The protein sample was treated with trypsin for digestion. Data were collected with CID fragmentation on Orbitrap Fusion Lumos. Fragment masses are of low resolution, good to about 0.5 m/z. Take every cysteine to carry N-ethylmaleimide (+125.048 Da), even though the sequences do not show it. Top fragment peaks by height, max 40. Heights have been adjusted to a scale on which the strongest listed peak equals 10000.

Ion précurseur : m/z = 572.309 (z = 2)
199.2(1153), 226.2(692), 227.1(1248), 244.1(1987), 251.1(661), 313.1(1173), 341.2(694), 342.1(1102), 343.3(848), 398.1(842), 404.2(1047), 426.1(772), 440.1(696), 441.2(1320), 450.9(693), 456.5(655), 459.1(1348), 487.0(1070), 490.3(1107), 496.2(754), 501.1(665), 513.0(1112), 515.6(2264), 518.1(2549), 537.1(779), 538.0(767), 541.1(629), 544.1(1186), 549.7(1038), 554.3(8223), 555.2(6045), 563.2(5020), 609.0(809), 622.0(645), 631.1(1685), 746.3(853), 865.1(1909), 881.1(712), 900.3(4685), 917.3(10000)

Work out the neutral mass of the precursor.
1142.603 Da; that is (m/z − 1.00728) times 2.

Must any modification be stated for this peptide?
No reportable modification.

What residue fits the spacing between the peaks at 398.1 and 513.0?
Gap 114.9: aspartate (D), residue mass 115.0.

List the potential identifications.
#1 LLGNDLNGTAR | 0.99

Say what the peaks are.
404.2 [y4], 518.1 [y5], 631.1 [y6], 746.3 [y7], 917.3 [y9], 459.1 [y9^2+], 515.6 [y10^2+], 227.1 [b2], 398.1 [b4], 513.0 [b5], 501.1 [y5-NH3], 900.3 [y9-NH3], 496.2 [b5-NH3], 881.1 [b9-NH3], 199.2 [a2], 563.2 [precursor-H2O^2+]

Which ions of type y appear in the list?
y4, y5, y6, y7, y9 and y10.